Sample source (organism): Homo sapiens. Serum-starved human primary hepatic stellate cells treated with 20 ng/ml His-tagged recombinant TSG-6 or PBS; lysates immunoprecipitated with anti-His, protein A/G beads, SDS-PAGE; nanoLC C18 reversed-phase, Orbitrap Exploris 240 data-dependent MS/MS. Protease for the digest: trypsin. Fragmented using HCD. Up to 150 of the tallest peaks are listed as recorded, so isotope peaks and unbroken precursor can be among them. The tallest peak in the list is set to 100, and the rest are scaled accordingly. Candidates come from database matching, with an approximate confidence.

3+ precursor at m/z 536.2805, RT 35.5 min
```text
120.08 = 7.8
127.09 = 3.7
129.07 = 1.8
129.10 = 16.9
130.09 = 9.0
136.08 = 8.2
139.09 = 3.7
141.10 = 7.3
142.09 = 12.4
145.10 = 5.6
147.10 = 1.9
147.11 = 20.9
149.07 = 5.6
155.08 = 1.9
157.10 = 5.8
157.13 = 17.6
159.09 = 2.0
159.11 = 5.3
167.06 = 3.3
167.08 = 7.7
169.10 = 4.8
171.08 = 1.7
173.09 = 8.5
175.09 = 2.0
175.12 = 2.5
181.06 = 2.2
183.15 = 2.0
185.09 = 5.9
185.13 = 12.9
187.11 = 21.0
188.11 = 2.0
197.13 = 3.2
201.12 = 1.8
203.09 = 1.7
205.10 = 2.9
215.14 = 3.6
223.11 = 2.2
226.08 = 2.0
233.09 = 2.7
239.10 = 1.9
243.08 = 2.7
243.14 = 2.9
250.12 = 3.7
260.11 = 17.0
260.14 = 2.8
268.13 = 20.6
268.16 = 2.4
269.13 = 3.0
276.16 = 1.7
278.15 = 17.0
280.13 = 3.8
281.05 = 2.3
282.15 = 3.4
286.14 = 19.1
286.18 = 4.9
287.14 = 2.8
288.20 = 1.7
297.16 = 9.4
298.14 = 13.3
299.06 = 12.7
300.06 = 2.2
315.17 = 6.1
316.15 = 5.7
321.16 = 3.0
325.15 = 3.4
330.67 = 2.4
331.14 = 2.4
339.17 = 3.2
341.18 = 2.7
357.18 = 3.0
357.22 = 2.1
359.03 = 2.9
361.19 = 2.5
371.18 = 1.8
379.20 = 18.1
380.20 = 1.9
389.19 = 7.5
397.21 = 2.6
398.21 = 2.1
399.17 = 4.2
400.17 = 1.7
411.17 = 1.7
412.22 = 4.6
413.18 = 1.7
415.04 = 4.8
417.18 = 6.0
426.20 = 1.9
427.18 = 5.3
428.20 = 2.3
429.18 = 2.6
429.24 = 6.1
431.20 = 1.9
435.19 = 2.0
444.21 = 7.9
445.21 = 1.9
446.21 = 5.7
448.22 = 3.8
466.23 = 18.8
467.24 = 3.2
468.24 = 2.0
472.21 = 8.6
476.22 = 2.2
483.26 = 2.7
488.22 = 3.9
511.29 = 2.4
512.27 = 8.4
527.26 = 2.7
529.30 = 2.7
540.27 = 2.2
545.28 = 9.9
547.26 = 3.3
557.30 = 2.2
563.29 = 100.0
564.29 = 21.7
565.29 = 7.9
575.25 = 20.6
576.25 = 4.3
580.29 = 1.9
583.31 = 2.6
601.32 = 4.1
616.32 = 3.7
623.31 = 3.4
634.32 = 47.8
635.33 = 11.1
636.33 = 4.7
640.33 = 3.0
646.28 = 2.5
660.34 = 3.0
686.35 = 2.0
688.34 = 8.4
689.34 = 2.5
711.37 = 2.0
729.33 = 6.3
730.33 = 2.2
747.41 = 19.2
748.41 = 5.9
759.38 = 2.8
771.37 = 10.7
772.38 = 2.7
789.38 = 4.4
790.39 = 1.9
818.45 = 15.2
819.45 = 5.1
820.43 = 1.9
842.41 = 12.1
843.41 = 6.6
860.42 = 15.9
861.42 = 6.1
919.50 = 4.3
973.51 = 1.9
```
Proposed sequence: MQK[+58.0055]EITALAPSTMK, 0.75; anything else, 0.25
Observed mass: 1605.820 Da
Marked peaks: y5 (563.29), y6 (634.32), y5 M+1 (564.29), y1 (147.11), internal PST-H2O (268.13), b4 (575.25), y7 (747.41), internal PST (286.14), y4 (466.23), y3 (379.20), internal AL-CO (157.13), b2 (260.11), y2 (278.15), y1-H2O (129.10), b7 (860.42), y8 (818.45), internal K[+58.0055]E-H2O (298.14), internal AL (185.13), b7-H2O (842.41), y6 M+1 (635.33), b6-H2O (771.37), y5-H2O (545.28), y1-NH3 (130.09), internal TA (173.09), b5 (688.34), internal QK[+58.0055]E (444.21), internal PS-H2O (167.08), internal AP-CO (141.10), b7-H2O M+1 (843.41), internal K[+58.0055]EI (429.24), b7 M+1 (861.42), internal QK[+58.0055] (315.17), internal PSTM (417.18), internal PS (185.09), y7 M+1 (748.41), internal PS-CO (157.10), b3 (446.21), internal K[+58.0055]E (316.15), internal TA-CO (145.10), y8 M+1 (819.45), internal ITA (286.18), internal AP (169.10), y6 M+2 (636.33), b6 (789.38), b4 M+1 (576.25), y9 (919.50), y4-H2O (448.22), y6-H2O (616.32), internal IT (215.14), y5^2 (282.15), a4 (547.26), y4 M+1 (467.24), internal IT-H2O (197.13), a5 (660.34), internal PST-H2O M+1 (269.13), internal APST (357.18), internal TM-CO (205.10), internal EI (243.14), y2-H2O (260.14), internal PST M+1 (287.14), b6-H2O M+1 (772.38), b2-NH3 (243.08), internal TM (233.09), b3-NH3 (429.18), b5 M+1 (689.34), y3-H2O (361.19), b3-H2O (428.20), internal TALA (357.22), internal QK[+58.0055]E-H2O (426.20), y3 M+1 (380.20), internal QK[+58.0055]E M+1 (445.21), b8 (973.51), internal TA-H2O (155.08), b6 M+1 (790.39)